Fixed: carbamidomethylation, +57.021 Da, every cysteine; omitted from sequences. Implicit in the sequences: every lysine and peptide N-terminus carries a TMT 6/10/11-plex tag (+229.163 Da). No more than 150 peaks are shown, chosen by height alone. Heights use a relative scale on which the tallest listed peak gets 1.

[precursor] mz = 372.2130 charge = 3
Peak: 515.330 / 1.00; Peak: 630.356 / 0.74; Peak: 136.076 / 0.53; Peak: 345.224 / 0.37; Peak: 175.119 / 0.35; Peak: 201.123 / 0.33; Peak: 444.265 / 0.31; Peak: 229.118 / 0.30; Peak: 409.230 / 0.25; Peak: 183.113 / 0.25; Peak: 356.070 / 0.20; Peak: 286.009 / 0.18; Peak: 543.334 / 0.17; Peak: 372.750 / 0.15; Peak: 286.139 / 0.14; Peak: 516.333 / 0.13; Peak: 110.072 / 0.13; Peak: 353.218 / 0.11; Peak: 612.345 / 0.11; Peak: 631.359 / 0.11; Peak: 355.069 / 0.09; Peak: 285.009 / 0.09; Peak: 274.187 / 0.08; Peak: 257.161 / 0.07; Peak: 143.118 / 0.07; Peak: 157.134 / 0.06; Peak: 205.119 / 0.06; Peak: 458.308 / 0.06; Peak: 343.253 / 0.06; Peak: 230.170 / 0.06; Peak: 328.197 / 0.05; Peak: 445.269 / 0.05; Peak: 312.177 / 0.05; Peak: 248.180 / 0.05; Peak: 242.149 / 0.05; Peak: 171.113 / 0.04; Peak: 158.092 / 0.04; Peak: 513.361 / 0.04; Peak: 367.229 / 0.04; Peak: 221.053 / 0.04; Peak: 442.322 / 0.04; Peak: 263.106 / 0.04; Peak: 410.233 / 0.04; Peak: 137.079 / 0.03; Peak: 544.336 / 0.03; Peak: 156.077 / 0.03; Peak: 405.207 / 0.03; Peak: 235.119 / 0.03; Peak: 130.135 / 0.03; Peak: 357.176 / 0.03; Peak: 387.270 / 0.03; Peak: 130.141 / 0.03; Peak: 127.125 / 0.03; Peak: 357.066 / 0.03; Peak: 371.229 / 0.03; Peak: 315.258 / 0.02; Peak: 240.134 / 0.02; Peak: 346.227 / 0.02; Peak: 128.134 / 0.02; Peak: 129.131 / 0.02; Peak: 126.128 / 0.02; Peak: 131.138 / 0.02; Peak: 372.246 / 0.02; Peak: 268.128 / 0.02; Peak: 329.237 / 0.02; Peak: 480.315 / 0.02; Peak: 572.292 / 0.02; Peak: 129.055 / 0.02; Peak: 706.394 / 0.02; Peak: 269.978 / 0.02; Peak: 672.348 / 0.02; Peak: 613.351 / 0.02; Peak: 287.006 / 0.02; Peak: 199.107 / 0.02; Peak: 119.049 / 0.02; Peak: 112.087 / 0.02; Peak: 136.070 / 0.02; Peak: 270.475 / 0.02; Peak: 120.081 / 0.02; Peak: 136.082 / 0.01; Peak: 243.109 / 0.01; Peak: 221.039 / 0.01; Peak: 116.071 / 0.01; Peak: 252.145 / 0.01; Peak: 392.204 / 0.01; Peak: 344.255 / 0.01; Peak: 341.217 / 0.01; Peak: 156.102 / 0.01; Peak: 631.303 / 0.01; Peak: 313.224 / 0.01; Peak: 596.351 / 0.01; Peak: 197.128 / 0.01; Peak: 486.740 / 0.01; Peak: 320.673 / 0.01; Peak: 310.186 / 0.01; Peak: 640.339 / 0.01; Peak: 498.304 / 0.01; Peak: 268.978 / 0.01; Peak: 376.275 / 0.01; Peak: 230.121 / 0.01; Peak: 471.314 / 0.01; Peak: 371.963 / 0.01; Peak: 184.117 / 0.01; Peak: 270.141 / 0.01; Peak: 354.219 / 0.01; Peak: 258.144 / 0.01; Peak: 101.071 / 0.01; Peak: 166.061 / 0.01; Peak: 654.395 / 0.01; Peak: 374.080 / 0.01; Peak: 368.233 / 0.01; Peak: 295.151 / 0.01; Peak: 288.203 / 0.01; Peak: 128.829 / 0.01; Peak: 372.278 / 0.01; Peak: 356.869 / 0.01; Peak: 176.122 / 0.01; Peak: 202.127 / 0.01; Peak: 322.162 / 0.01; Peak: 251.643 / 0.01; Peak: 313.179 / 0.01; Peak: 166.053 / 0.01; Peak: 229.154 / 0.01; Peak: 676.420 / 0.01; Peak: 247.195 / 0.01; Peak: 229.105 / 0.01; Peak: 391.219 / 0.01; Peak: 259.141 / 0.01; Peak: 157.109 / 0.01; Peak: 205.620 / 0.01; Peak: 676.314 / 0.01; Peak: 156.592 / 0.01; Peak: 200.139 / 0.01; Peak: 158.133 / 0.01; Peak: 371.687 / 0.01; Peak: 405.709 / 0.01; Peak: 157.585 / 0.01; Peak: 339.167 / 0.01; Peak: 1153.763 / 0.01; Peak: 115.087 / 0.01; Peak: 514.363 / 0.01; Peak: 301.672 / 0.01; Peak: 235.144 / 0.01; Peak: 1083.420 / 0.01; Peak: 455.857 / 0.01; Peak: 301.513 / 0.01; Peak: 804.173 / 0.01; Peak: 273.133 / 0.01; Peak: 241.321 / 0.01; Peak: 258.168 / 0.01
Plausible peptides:
1. VN(+0.98)VYPHR (high)
PTMs: deamidation on N2
Monoisotopic mass: 1113.6134 Da
Share of listed intensity explained: 28%
Cleavages seen: 6 of 6
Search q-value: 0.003
From protein: Aspartate-semialdehyde dehydrogenase (asd, A0A6P1ZPW2)
Organism: Oceanidesulfovibrio marinus
Neutral mass: 1113.617 Da
Order taken from the database: none
Peak labels: [(175.119, "y1"), (312.177, "y2"), (156.592, "y2++"), (409.230, "y3"), (205.119, "y3++"), (572.292, "y4"), (329.237, "b1"), (444.265, "b2"), (543.334, "b3"), (706.394, "b4"), (157.109, "y1-H2O"), (158.092, "y1-NH3"), (295.151, "y2-NH3"), (391.219, "y3-H2O"), (392.204, "y3-NH3"), (110.072, "immonium H"), (112.087, "immonium R-NH3"), (136.076, "immonium Y"), (230.170, "intact tag"), (126.128, "tag reporter"), (127.125, "tag reporter"), (128.134, "tag reporter"), (129.131, "tag reporter"), (130.135, "tag reporter"), (130.141, "tag reporter"), (131.138, "tag reporter"), (137.079, "immonium Y M+1"), (176.122, "y1 M+1"), (205.620, "y3++ M+1"), (313.179, "y2 M+1"), (410.233, "y3 M+1"), (445.269, "b2 M+1"), (544.336, "b3 M+1")]

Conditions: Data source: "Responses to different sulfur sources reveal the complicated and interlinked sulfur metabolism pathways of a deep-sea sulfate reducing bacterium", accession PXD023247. The sample is from Oceanidesulfovibrio marinus. Recorded for this sample: run type: fraction series; strain: CS1; material: cells. Proteins were digested with trypsin. Which instrument and fragmentation? Q Exactive Plus and HCD.